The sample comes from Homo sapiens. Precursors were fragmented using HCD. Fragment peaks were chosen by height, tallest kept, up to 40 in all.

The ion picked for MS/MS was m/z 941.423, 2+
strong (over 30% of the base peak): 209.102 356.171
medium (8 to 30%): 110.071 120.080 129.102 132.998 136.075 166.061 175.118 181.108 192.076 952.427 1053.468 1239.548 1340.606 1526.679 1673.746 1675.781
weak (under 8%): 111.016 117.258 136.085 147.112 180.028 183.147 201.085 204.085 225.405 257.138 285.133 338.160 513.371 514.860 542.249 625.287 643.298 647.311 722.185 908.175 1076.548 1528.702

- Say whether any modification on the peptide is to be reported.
  The answer is no.

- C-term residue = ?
  R, arginine.

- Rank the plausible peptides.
  1. AHFWTWTNSWENFR (high)

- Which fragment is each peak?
  immonium H: 110.071
immonium F: 120.080
y1+: 175.118
a2+: 181.108
b2+: 209.102
int(HF-CO): 257.138
int(HF): 285.133
b3-H2O+: 338.160
b3+: 356.171
b4+: 542.249
b5-H2O+: 625.287
b5+: 643.298
y7+: 952.427
y8+: 1053.468
y9+: 1239.548
y10+: 1340.606
y11+: 1526.679
y12+: 1673.746

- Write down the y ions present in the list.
  y1, y7, y8, y9, y10, y11 and y12.

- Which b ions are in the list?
  b2, b3, b4 and b5.

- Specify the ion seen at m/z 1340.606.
  m/z 1340.606 is labelled y10+, which refers to the last 10 residues (TWTNSWENFR), charge 1+.

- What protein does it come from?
  N-acetylgalactosamine-6-sulfatase (GALNS, P34059), residues 400 to 413.